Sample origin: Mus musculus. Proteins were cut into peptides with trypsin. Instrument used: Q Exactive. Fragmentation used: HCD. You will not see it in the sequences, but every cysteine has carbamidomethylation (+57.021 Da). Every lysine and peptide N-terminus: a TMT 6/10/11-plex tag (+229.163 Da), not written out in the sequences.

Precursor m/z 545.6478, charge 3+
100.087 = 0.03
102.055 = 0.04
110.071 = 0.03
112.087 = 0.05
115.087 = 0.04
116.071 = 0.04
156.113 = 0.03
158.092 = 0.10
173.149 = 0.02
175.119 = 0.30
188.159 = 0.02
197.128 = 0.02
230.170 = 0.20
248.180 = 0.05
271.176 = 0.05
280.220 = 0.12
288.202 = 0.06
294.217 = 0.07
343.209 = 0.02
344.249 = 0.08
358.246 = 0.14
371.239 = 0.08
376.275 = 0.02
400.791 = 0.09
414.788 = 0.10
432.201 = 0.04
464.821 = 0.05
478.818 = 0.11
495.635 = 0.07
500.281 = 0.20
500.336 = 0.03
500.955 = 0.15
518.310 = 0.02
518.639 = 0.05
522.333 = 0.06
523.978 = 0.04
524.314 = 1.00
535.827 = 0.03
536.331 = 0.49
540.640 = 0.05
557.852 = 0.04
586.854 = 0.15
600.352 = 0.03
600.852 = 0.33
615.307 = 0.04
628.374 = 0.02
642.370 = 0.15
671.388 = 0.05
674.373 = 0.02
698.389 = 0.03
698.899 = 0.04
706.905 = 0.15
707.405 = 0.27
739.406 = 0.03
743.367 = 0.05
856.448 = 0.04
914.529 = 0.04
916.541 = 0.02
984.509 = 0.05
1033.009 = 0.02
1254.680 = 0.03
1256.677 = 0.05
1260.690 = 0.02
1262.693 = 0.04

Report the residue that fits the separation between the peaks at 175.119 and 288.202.
The separation is 113.083, consistent with leucine or isoleucine (L/I) at residue mass 113.084.

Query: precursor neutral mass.
It is 1633.922 Da, since (m/z − 1.00728) × 3 gives that value.

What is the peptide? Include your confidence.
KQLQDEM(ox)LR, very strong, 99%

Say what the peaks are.
175.119 [y1]; 288.202 [y2]; 294.217 [b1²⁺]; 358.246 [b2²⁺]; 414.788 [b3²⁺]; 478.818 [b4²⁺]; 536.331 [b5²⁺]; 600.852 [b6²⁺]; 674.373 [b7²⁺]; 158.092 [y1-NH3]; 271.176 [y2-NH3]; 371.239 [y3-CH4SO]; 500.281 [y4-CH4SO]; 615.307 [y5-CH4SO]; 743.367 [y6-CH4SO]; 856.448 [y7-CH4SO]; 984.509 [y8-CH4SO]; 524.314 [prec-CH4SO³⁺]; 102.055 [immonium E]; 112.087 [immonium R-NH3]; 230.170 [intact tag]

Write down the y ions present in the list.
y1 and y2.